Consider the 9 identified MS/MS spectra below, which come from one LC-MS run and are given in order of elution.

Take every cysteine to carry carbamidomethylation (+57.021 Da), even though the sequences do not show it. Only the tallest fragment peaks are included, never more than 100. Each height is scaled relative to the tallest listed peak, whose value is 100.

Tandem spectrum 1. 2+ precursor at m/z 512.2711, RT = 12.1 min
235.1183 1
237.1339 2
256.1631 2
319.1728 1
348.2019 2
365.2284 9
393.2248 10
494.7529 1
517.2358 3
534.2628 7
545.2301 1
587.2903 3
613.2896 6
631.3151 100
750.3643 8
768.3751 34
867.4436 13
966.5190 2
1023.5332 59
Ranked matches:
1. GVVHPNTGSR (prob. 99%)
Calculated mass: 1022.5257 Da | Precursor error: +1.9 ppm | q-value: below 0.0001 | Source protein: Small ribosomal subunit protein bS20 (rpsT, B8GWW4) | Location: 65-74 | Observed mass: 1022.528 Da
Annotation:
| m/z | ion |
|---|---|
| 235.1183 | internal HP |
| 237.1339 | internal VH |
| 256.1631 | b3 |
| 319.1728 | y3 |
| 365.2284 | a4 |
| 393.2248 | b4 |
| 517.2358 | y5-NH3 |
| 534.2628 | y5 |
| 587.2903 | b6-NH3 |
| 631.3151 | y6 |
| 750.3643 | y7-H2O |
| 768.3751 | y7 |
| 867.4436 | y8 |
| 966.5190 | y9 |
| 1023.5332 | p |

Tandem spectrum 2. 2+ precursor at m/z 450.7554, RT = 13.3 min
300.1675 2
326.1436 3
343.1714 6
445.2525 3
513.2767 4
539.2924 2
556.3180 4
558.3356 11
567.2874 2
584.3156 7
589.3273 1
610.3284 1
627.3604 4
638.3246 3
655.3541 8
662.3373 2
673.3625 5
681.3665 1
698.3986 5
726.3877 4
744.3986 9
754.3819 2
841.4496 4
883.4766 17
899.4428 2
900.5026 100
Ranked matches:
1. RADLGAAAR (prob. 99%)
Calculated mass: 899.4937 Da | Precursor error: +2.8 ppm | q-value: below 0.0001 | Source protein: UTP--glucose-1-phosphate uridylyltransferase (CCNA_03752, A0A0H3CCD6) | Location: 281-289 | Observed mass: 899.496 Da
Annotation:
| m/z | ion |
|---|---|
| 300.1675 | y3-NH3 |
| 326.1436 | b3-NH3 |
| 343.1714 | b3 |
| 445.2525 | y5 |
| 513.2767 | b5 |
| 556.3180 | a6 |
| 558.3356 | y6 |
| 567.2874 | b6-NH3 |
| 584.3156 | b6 |
| 627.3604 | a7 |
| 638.3246 | b7-NH3 |
| 655.3541 | b7 |
| 673.3625 | y7 |
| 698.3986 | a8 |
| 726.3877 | b8 |
| 744.3986 | y8 |
| 900.5026 | p |

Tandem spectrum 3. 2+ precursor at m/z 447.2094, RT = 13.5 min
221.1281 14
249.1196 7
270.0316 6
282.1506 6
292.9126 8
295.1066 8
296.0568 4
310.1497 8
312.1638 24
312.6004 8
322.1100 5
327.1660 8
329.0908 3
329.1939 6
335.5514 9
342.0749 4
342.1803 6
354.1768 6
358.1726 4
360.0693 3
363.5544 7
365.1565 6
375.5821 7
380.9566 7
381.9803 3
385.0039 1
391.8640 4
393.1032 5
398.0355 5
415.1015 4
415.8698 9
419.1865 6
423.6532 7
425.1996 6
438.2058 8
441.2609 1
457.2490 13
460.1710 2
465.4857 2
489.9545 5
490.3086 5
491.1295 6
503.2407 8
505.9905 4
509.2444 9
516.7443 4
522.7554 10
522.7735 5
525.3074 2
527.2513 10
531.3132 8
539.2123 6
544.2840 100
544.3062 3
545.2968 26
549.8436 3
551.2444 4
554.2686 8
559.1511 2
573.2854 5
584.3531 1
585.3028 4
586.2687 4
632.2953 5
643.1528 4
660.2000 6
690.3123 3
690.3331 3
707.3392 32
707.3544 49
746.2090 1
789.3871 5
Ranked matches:
1. DAYSQPGR (prob. 99%)
Calculated mass: 892.4039 Da | Precursor error: +0.4 ppm | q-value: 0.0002 | Source protein: TonB-dependent outer membrane channel HutA (hutA, A0A0H3CA06) | Location: 716-723 | Observed mass: 892.404 Da
Annotation:
| m/z | ion |
|---|---|
| 312.1638 | y3-NH3 |
| 329.1939 | y3 |
| 354.1768 | y6++ |
| 438.2058 | p-H2O++ |
| 457.2490 | y4 |
| 527.2513 | y5-NH3 |
| 544.2840 | y5 |
| 690.3123 | y6-NH3 |
| 707.3544 | y6 |

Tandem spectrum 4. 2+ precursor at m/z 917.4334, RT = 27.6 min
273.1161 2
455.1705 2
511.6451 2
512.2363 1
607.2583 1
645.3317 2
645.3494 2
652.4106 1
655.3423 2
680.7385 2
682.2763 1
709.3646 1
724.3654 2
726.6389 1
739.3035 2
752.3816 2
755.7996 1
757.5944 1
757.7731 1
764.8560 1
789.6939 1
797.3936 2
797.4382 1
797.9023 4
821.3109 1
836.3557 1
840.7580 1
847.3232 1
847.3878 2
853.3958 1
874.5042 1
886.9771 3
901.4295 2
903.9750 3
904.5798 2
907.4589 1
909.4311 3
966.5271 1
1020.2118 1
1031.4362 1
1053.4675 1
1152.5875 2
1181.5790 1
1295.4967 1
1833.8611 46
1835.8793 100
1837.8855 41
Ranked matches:
1. ASHDDVGGEALHPMLER (prob. 90%)
Calculated mass: 1832.8475 Da | Precursor error: +2.6 ppm | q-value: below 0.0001 | Source protein: MarR-family transcriptional regulator (CCNA_03210, A0A0H3CE90) | Location: 170-186 | Observed mass: 1832.852 Da
Annotation:
| m/z | ion |
|---|---|
| 607.2583 | b6-H2O |
| 645.3317 | y5 |
| 682.2763 | b7 |
| 739.3035 | b8 |
| 966.5271 | y8 |
| 1152.5875 | y10 |
| 1833.8611 | p |

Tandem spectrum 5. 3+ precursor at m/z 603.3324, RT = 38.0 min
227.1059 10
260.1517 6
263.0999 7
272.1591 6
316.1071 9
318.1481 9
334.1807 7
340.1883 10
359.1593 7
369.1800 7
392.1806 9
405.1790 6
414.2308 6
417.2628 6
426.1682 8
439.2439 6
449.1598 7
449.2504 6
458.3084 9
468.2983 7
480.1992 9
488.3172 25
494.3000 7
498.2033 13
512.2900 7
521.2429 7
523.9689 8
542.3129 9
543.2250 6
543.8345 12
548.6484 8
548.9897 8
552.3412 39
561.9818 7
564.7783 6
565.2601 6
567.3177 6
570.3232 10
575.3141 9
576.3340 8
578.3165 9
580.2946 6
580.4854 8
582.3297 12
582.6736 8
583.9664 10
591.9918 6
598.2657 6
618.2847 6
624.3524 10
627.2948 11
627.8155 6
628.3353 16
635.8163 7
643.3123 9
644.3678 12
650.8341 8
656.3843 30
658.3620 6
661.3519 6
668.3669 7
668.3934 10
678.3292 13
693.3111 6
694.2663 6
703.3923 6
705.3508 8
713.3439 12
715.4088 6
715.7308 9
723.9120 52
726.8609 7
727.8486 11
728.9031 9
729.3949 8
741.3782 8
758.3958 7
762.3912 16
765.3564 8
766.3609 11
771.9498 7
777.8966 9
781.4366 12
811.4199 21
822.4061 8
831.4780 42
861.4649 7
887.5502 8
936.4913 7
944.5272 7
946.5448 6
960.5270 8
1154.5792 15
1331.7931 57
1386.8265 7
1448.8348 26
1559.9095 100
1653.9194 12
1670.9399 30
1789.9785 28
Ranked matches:
1. M[Oxidation]TLDEVQAILRPHLR (prob. 90%)
Calculated mass: 1806.9774 Da | Precursor error: -1.1 ppm | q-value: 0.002 | Source protein: Chromosomal replication initiator protein DnaA (dnaA, B8GWW5) | Location: 377-391 | Observed mass: 1806.975 Da
Annotation:
| m/z | ion |
|---|---|
| 334.1807 | a3 |
| 488.3172 | y8++ |
| 543.8345 | y9-NH3++ |
| 552.3412 | y9++ |
| 715.4088 | y12-NH3++ |
| 723.9120 | y12++ |
| 771.9498 | y13-NH3++ |
| 887.5502 | y7-NH3 |
| 1331.7931 | y11 |
| 1559.9095 | y13 |

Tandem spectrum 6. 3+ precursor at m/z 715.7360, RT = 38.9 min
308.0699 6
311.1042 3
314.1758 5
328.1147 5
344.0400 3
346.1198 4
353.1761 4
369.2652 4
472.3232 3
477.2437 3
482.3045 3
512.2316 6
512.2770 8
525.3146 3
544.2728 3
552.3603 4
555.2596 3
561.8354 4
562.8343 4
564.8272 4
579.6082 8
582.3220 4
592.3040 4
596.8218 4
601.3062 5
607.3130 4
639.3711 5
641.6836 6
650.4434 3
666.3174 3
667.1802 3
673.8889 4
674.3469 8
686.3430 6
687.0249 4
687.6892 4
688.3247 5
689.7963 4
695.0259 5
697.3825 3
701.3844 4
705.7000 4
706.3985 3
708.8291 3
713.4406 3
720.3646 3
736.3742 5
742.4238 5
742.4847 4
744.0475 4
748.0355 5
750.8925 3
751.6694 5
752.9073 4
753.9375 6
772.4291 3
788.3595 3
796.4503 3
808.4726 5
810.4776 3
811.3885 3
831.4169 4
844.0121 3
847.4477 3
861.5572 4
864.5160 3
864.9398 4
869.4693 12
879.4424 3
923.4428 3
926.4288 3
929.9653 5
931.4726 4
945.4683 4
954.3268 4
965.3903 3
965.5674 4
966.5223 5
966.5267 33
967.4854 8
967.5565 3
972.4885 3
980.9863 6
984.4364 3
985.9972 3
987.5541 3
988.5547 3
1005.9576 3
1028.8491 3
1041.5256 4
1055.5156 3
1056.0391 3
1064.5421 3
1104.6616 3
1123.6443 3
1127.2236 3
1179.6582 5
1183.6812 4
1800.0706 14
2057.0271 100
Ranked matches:
1. ESEIALRPILGPPAGAPTIDK (prob. 90%)
Calculated mass: 2144.1841 Da | Precursor error: +1.0 ppm | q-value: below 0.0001 | Source protein: Iron-regulated membrane protein (CCNA_01860, A0A0H3C8Z2) | Location: 223-243 | Observed mass: 2144.186 Da
Annotation:
| m/z | ion |
|---|---|
| 314.1758 | y6-NH3++ |
| 328.1147 | b3-H2O |
| 346.1198 | b3 |
| 512.2316 | b5-H2O |
| 512.2770 | y11++ |
| 561.8354 | b10++ |
| 673.8889 | y14++ |
| 701.3844 | y7 |
| 742.4238 | b15-H2O++ |
| 772.4291 | y8 |
| 808.4726 | y16++ |
| 844.0121 | y17++ |
| 869.4693 | y9 |
| 879.4424 | b8-NH3 |
| 966.5267 | y10 |
| 1104.6616 | b10-H2O |
| 1179.6582 | b11 |
| 1800.0706 | y18 |

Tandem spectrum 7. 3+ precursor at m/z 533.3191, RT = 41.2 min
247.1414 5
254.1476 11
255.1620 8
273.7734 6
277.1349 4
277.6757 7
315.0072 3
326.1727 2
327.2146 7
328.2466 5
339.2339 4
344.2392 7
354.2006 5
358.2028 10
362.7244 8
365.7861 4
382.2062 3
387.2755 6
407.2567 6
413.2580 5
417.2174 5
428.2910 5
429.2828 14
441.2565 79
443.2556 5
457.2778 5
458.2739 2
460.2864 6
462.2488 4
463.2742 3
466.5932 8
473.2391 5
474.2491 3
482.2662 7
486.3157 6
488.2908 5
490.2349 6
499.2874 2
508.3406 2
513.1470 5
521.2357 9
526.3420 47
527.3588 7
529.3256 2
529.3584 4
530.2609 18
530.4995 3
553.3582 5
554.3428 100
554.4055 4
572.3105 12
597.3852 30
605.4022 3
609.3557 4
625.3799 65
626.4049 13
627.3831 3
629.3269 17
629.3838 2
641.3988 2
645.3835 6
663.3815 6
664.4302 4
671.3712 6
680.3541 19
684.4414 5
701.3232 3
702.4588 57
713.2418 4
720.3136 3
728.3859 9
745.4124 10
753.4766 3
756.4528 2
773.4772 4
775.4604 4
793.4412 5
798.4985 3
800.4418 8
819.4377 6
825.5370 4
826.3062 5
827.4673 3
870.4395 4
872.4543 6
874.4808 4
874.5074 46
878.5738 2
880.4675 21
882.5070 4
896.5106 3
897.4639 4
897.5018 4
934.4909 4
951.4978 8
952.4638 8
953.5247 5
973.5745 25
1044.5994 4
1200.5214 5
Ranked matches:
1. RGLNIAVGDPLFVVK (prob. 99%)
Calculated mass: 1596.9352 Da | Precursor error: +0.2 ppm | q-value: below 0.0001 | Source protein: tRNA-specific 2-thiouridylase MnmA (mnmA, P58074) | Location: 256-270 | Observed mass: 1596.935 Da
Annotation:
| m/z | ion |
|---|---|
| 277.6757 | b5++ |
| 326.1727 | internal DPL |
| 327.2146 | b3 |
| 362.7244 | b7++ |
| 441.2565 | b4 |
| 473.2391 | internal DPLF |
| 554.3428 | b5 |
| 597.3852 | a6 |
| 605.4022 | y5 |
| 625.3799 | b6 |
| 702.4588 | y6 |
| 874.5074 | y8 |
| 896.5106 | b9 |
| 973.5745 | y9 |
| 1044.5994 | y10 |

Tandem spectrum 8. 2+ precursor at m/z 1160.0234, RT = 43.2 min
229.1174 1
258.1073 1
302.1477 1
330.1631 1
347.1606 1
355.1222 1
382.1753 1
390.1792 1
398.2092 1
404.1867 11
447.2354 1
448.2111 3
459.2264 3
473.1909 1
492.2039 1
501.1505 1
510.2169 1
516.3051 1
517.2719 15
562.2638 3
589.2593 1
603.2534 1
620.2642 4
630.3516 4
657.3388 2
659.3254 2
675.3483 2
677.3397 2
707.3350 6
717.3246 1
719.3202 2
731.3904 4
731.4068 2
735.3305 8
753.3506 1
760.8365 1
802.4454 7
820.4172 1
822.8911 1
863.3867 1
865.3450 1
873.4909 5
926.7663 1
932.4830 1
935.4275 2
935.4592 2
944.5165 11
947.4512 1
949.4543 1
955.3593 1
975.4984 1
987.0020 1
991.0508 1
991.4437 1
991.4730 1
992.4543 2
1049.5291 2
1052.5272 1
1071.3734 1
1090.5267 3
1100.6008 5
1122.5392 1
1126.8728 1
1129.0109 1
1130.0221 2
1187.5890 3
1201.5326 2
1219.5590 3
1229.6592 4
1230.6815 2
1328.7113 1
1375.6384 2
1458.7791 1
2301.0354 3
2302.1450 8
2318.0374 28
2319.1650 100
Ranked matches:
1. AYDAAGADELM[Oxidation]FLDITASSEGR (prob. 90%)
Calculated mass: 2318.0373 Da | Precursor error: -2.2 ppm | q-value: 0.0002 | Source protein: Imidazole glycerol phosphate synthase subunit HisF (hisF, B8GW15) | Location: 38-59 | Observed mass: 2318.032 Da
Annotation:
| m/z | ion |
|---|---|
| 448.2111 | y4 |
| 492.2039 | b5 |
| 589.2593 | y6-NH3 |
| 620.2642 | b7 |
| 707.3350 | y7 |
| 820.4172 | y8 |
| 935.4275 | y9 |
Probably co-isolated: SLEQNYQQVEGVAAATILGDGR, charge 2, m/z 1160.08; its peaks: b3 330.1631, y4 404.1867, y5 517.2719, y6 630.3516, b6 735.3305, b7 863.3867, b8 991.4437, y12 1100.6008, y14 1328.7113, b12 1375.6384

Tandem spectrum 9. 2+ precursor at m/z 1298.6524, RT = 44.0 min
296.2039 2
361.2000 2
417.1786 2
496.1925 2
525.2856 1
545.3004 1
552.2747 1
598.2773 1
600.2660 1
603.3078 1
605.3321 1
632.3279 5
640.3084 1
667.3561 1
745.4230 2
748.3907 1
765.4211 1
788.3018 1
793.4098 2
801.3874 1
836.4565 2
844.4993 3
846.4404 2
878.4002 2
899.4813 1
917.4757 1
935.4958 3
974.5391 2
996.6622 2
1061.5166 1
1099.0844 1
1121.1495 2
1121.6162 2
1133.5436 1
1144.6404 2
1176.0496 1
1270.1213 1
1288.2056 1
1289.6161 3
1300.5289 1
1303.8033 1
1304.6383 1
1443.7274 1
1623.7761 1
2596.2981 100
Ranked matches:
1. LTVSTYQAASGGGMEGIEVLSEQLR (prob. 90%)
Calculated mass: 2595.2850 Da | Precursor error: +2.0 ppm | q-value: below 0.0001 | Source protein: Aspartate-semialdehyde dehydrogenase (asd, A0A0H3CDS9) | Location: 158-182 | Observed mass: 2595.290 Da
Annotation:
| m/z | ion |
|---|---|
| 545.3004 | y4 |
| 632.3279 | y5 |
| 745.4230 | y6 |
| 765.4211 | a7 |
| 793.4098 | b7 |
| 844.4993 | y7 |
| 846.4404 | b8-H2O |
| 917.4757 | b9-H2O |
| 935.4958 | b9 |
| 1061.5166 | b11-H2O |
| 1133.5436 | y22-NH3++ |
| 1443.7274 | y13-NH3 |
| 1623.7761 | b17 |
| 2596.2981 | p |

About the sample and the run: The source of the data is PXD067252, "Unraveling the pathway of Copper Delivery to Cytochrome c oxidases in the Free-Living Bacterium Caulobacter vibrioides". The specimen is from Caulobacter vibrioides NA1000. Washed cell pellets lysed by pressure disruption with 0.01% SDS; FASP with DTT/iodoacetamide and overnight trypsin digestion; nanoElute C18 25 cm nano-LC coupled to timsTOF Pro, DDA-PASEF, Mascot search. Sample conditions: strain: NA1000; material: whole cells. Proteins were subjected to digestion with trypsin. Spectra from timsTOF Pro.